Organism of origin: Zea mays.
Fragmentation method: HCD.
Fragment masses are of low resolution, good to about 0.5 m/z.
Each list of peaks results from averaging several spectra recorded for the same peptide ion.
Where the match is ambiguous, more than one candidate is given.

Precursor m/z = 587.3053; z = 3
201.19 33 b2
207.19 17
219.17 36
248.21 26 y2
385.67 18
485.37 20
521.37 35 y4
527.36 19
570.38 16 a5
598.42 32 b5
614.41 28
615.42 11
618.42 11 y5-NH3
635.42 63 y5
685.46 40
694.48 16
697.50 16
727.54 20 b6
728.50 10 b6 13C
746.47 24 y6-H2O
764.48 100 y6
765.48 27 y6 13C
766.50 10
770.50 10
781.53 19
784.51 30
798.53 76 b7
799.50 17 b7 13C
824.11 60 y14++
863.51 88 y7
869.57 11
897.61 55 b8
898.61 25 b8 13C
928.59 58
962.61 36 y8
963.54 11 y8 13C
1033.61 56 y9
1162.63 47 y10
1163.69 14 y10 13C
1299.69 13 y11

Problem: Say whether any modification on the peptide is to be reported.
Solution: No modification to report.

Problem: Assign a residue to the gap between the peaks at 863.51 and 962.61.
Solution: Between the peaks lies a gap of 99.10, matching valine (V), for which the residue mass is 99.07.

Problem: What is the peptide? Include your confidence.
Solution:
1. LSFLHEAVVENWSTK (firm, 99%)

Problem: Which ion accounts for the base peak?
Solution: The peak at m/z 764.48 is the ion y6, which here means the last 6 residues (ENWSTK), charge 1+.

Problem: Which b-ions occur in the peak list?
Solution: b2, b5, b6, b7 and b8.

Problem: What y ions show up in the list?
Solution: y2, y4, y5, y6, y7, y8, y9, y10, y11 and y14.